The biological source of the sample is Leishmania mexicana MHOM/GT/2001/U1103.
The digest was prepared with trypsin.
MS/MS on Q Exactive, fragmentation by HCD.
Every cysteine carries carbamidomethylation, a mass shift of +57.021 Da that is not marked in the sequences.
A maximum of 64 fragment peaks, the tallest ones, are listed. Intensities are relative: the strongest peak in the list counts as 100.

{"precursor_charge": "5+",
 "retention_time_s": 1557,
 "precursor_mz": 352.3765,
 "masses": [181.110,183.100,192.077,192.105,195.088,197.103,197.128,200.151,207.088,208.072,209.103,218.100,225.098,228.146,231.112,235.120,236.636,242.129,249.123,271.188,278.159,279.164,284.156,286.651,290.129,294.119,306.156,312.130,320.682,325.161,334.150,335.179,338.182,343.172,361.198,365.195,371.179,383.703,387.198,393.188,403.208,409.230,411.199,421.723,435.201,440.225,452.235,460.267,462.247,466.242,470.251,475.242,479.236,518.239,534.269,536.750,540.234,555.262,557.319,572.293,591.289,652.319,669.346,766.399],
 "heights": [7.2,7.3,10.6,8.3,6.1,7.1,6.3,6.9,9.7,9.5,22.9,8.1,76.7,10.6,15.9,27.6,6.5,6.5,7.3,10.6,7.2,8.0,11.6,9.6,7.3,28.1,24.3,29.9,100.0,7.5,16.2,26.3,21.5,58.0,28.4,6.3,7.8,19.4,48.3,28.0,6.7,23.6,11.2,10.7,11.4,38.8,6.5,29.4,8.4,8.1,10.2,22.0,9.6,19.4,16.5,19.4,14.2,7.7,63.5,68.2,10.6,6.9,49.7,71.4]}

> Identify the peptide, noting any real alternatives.
1. SHSVEFPAHPPPHYR [99%]

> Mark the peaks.
m/z 338.18: y2 +YR
m/z 475.24: y3 +H
m/z 572.29: y4 +P
m/z 286.65: y4^2
m/z 669.35: y5 +P
m/z 335.18: y5^2
m/z 766.40: y6 +P
m/z 383.70: y6^2
m/z 452.24: y7^2 +H
m/z 225.10: b2 +SH
m/z 312.13: b3 +S
m/z 411.20: b4 +V
m/z 555.26: y4-NH3
m/z 652.32: y5-NH3
m/z 479.24: y8-NH3^2
m/z 207.09: b2-H2O
m/z 294.12: b3-H2O
m/z 393.19: b4-H2O
m/z 197.10: a2
m/z 306.16: int PAH
m/z 403.21: int PAHP

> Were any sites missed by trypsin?
None.

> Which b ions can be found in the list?
b2, b3 and b4.

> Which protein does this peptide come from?
Soluble NSF attachment protein, SNAP family protein (LMXM_02_0310, E9AJJ4), residues 475 to 489.